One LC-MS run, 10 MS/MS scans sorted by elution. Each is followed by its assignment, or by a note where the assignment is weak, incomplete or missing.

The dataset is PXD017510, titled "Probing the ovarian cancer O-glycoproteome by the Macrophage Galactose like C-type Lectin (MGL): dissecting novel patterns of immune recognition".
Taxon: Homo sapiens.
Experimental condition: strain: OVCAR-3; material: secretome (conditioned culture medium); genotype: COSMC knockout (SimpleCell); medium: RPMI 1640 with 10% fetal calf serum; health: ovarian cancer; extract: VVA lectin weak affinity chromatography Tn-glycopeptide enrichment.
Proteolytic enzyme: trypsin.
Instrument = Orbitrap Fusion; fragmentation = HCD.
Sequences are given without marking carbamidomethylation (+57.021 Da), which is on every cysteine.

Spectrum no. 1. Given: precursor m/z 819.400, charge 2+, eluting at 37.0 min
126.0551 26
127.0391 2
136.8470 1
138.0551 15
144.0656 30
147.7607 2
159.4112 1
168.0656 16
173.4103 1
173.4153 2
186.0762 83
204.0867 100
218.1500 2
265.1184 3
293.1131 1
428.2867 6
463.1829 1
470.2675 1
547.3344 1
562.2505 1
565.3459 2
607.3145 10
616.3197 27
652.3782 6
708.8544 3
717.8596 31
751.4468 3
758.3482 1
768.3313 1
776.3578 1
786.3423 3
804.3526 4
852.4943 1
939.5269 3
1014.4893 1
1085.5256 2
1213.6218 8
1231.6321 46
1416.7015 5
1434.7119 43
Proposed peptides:
- EYSTVSHPIAK with O-linked sugar of composition HexNAc2 (+406.159 Da); the site is not settled | 90%
Interpreted peaks: HexNAc fragment oxonium (138.0551), HexNAc fragment oxonium (144.0656), HexNAc-2H2O oxonium (168.0656), HexNAc-H2O oxonium (186.0762), HexNAc oxonium (204.0867), y2 (218.1500), a2 (265.1184), b2 (293.1131), y4 (428.2867), b4-H2O (463.1829), y9++ (470.2675), b5-H2O (562.2505), y5 (565.3459), Y0++ (616.3197), y6 (652.3782), Y1++ (717.8596), y7 (751.4468), a7 (776.3578), b7-H2O (786.3423), b7 (804.3526), y8 (852.4943), y9 (939.5269), b9 (1014.4893), b10 (1085.5256), Y0 (1231.6321), Y1 (1434.7119)

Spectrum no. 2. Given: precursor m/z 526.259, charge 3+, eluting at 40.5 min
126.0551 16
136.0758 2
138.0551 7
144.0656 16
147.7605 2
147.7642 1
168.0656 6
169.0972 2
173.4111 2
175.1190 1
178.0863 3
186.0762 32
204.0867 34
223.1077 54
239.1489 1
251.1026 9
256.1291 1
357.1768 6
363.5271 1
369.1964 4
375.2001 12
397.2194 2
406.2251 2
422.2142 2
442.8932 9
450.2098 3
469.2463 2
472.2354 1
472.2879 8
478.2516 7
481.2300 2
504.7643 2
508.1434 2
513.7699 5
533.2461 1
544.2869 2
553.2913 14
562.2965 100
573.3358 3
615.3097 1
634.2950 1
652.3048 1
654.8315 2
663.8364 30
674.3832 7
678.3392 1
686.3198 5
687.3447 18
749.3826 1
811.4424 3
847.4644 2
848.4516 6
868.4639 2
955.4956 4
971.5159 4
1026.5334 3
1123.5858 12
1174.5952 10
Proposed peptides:
- SYPASGHTTPLSR + O-linked sugar of composition HexNAc1 (+203.079 Da) (site open) | 90%
Interpreted peaks: imm Y (136.0758), HexNAc fragment oxonium (138.0551), HexNAc fragment oxonium (144.0656), HexNAc-2H2O oxonium (168.0656), int. PA (169.0972), y1 (175.1190), HexNAc-H2O oxonium (186.0762), HexNAc oxonium (204.0867), a2 (223.1077), b2 (251.1026), int. PAS (256.1291), y11+++ (375.2001), y7-H2O++ (397.2194), y7++ (406.2251), int. PASGH (450.2098), y9-H2O++ (469.2463), y4 (472.2879), y9++ (478.2516), y10-H2O++ (504.7643), y10++ (513.7699), y11-H2O++ (553.2913), y11++ (562.2965), y5 (573.3358), y6 (674.3832), Y0++ (687.3447), y7 (811.4424), y8 (868.4639), y9 (955.4956), y10 (1026.5334), y11 (1123.5858)

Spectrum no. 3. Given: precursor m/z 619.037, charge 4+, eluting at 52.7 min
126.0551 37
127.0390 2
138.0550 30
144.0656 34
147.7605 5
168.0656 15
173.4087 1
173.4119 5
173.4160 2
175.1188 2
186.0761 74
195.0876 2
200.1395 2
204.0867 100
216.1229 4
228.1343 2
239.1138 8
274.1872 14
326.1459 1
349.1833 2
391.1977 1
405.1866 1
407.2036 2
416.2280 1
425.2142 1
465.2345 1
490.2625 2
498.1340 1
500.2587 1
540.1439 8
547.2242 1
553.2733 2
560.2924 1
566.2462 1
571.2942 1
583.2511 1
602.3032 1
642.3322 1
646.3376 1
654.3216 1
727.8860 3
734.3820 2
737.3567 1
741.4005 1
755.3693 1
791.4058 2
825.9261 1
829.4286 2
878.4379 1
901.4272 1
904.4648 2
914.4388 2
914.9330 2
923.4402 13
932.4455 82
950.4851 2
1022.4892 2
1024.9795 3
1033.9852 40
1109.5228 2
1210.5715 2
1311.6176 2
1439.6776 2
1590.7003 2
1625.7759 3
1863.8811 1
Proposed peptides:
- HTSVQTTSSGSGPFTDVR plus O-linked sugar of composition HexNAc3 (+609.238 Da), site not determined | 90%
Interpreted peaks: HexNAc fragment oxonium (138.0550), HexNAc fragment oxonium (144.0656), HexNAc-2H2O oxonium (168.0656), y1 (175.1188), HexNAc-H2O oxonium (186.0761), int. VQ-CO (200.1395), HexNAc oxonium (204.0867), int. VQ (228.1343), b2 (239.1138), y2 (274.1872), b3 (326.1459), b4-H2O (407.2036), b4 (425.2142), y4 (490.2625), b5 (553.2733), b6 (654.3216), y6 (734.3820), b7-H2O (737.3567), b7 (755.3693), y7 (791.4058), y8 (878.4379), Y0++ (932.4455), y10 (1022.4892), Y1++ (1033.9852), y11 (1109.5228), y12 (1210.5715), y13 (1311.6176), y14 (1439.6776), b16 (1590.7003), y16 (1625.7759), Y0 (1863.8811)

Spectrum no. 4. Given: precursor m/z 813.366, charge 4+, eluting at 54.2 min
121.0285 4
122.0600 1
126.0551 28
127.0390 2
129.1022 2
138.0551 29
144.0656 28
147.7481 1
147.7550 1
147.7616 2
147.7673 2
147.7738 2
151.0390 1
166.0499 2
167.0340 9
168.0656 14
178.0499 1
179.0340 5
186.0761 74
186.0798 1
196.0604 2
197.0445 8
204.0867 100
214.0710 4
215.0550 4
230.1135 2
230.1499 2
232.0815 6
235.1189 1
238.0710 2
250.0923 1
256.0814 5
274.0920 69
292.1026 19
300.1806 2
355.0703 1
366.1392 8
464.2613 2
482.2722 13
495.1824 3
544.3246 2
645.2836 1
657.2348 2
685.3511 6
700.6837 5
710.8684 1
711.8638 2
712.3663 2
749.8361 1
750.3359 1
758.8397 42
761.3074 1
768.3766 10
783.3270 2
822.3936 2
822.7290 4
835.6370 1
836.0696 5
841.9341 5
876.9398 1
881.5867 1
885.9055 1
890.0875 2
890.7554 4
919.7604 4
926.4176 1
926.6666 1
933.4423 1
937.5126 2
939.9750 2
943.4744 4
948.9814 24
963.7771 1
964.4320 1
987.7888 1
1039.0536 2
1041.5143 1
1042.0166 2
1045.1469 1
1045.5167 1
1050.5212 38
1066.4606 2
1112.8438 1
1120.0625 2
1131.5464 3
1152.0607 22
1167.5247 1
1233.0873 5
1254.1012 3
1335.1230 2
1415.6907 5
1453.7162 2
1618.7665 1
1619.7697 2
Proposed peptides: unassigned

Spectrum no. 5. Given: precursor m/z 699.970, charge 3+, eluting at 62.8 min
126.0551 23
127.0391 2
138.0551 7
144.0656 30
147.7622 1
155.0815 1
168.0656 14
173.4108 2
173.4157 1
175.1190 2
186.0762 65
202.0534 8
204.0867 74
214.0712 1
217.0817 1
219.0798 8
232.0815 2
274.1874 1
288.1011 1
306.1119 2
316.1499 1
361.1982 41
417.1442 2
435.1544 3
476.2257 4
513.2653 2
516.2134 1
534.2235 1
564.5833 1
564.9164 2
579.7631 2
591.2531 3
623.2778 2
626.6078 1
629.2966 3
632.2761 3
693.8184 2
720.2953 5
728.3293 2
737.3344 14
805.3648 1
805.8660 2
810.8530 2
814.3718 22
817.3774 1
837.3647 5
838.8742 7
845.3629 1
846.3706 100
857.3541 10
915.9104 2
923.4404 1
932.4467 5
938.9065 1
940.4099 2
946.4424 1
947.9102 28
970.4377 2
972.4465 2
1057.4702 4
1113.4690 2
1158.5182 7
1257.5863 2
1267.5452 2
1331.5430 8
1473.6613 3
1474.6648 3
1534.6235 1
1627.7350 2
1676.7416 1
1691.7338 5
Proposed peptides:
- AM(ox)SEVTSLHEDDWR + O-linked sugar of composition HexNAc2 (+406.159 Da) (site open) | 90%
Interpreted peaks: HexNAc fragment oxonium (138.0551), HexNAc fragment oxonium (144.0656), b2-CH4SO (155.0815), HexNAc-2H2O oxonium (168.0656), y1 (175.1190), HexNAc-H2O oxonium (186.0762), HexNAc oxonium (204.0867), int. SE (217.0817), b2 (219.0798), b3-H2O (288.1011), b3 (306.1119), int. SEV (316.1499), y2 (361.1982), b4-H2O (417.1442), b4 (435.1544), y3 (476.2257), b5-H2O (516.2134), b5 (534.2235), Y0+++ (564.5833), Y0+++ 13C (564.9164), y9++ (579.7631), y4 (591.2531), y10++ (629.2966), Y1+++ (632.2761), y11++ (693.8184), y5 (720.2953), y12-H2O++ (728.3293), y12++ (737.3344), y13++ (810.8530), b8-H2O (817.3774), Y0++ (846.3706), y6 (857.3541), Y1++ (947.9102), y7 (970.4377), b9 (972.4465), y8 (1057.4702), y9 (1158.5182), y10 (1257.5863), b12-CH4SO (1267.5452), b12 (1331.5430), y12 (1473.6613), y12 13C (1474.6648), Y0 (1691.7338)

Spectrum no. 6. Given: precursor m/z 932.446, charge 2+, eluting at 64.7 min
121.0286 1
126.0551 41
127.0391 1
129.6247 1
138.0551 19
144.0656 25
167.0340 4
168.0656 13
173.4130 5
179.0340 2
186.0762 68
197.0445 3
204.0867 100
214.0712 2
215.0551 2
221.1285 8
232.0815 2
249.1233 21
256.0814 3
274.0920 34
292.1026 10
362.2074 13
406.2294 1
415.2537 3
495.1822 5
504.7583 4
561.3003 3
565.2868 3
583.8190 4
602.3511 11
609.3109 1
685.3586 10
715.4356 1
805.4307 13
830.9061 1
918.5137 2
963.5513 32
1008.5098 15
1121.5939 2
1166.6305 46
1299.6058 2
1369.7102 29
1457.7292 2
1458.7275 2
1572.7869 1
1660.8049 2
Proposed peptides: no reliable match

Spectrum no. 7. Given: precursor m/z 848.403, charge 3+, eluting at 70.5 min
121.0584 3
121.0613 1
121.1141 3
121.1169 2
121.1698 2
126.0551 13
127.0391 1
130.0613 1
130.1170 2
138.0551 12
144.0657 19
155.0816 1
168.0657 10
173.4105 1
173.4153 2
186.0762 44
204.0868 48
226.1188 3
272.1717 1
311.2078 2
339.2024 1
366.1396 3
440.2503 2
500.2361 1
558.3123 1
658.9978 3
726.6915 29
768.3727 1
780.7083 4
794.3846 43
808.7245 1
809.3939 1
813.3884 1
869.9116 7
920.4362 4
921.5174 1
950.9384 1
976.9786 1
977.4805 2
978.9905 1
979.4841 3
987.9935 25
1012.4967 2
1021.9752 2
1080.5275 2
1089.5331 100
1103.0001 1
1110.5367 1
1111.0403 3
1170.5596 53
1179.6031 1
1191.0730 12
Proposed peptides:
- GPALTPIRDEEWGGHSPR with O-linked sugar of composition HexNAc2Hex1 (+568.212 Da) (unlocalised) | 90%
Interpreted peaks: HexNAc fragment oxonium (138.0551), HexNAc fragment oxonium (144.0657), b2 (155.0816), HexNAc-2H2O oxonium (168.0657), HexNAc-H2O oxonium (186.0762), HexNAc oxonium (204.0868), b3 (226.1188), y2 (272.1717), a4 (311.2078), b4 (339.2024), HexHexNAc oxonium (366.1396), b5 (440.2503), Y0+++ (658.9978), Y1+++ (726.6915), y13++ (768.3727), b9 (921.5174), Y0++ (987.9935), Y1++ (1089.5331), b11 (1179.6031)

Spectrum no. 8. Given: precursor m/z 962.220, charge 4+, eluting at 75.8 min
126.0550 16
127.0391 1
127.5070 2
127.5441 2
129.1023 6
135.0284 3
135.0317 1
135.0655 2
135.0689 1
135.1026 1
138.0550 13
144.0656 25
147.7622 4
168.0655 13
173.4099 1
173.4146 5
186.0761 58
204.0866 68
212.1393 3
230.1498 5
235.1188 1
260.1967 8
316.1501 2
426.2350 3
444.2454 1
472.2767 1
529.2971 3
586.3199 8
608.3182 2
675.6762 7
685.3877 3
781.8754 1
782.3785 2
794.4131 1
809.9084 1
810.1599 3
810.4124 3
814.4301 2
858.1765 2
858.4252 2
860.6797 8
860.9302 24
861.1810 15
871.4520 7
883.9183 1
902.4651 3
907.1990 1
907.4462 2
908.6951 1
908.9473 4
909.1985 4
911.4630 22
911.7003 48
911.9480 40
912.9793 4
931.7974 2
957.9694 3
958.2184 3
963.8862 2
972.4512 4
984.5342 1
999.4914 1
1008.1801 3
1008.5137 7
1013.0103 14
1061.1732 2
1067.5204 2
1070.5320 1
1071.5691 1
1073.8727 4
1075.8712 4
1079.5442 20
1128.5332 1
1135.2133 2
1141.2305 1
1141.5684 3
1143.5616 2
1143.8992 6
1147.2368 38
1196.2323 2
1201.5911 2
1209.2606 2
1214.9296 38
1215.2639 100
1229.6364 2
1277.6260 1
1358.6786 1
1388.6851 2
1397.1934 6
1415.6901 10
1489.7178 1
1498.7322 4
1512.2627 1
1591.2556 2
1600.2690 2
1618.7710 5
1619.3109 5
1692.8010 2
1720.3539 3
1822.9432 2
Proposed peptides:
- VDTKPLEESSTLDPHTKEGTSLGEVGGPDLK + O-linked sugar of composition HexNAc3 (+609.238 Da) (site open) | 90%
Interpreted peaks: y1-H2O (129.1023), HexNAc fragment oxonium (138.0550), HexNAc fragment oxonium (144.0656), HexNAc-2H2O oxonium (168.0655), HexNAc-H2O oxonium (186.0761), HexNAc oxonium (204.0866), int. TK-H2O (212.1393), int. TK (230.1498), int. PH (235.1188), y2 (260.1967), b3 (316.1501), b4-H2O (426.2350), b4 (444.2454), y4 (472.2767), y5 (529.2971), y6 (586.3199), y7 (685.3877), y16++ (794.4131), Y0++++ (809.9084), Y0++++ 13C (810.1599), Y0++++ 13C2 (810.4124), y8 (814.4301), Y1++++ (860.6797), Y1++++ 13C (860.9302), Y1++++ 13C2 (861.1810), y9 (871.4520), y18-H2O++ (902.4651), y18++ (911.4630), y27+++ (931.7974), y10 (984.5342), b9 (999.4914), y29+++ (1008.1801), y29+++ 13C (1008.5137), y11 (1071.5691), Y0+++ (1079.5442), Y1+++ (1147.2368), y13 (1229.6364), y14 (1358.6786), y27-NH3++ (1388.6851), y27++ (1397.1934), b13 (1415.6901), Y1++ (1720.3539)

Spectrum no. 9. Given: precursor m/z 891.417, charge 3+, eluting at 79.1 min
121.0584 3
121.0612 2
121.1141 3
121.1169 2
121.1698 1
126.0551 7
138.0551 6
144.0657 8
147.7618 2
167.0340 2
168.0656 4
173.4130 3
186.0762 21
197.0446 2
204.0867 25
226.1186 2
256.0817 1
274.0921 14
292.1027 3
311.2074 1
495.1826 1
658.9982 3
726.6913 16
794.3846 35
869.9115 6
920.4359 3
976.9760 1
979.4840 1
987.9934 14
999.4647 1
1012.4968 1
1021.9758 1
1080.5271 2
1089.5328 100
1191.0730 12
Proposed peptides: unknown

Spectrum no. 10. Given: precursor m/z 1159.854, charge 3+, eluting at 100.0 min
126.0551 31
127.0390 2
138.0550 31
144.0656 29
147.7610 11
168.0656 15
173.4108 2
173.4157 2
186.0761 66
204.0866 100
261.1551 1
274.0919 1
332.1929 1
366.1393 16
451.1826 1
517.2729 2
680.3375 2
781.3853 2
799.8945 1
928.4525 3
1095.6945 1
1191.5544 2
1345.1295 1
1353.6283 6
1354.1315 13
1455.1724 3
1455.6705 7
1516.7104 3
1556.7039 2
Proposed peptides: no confident match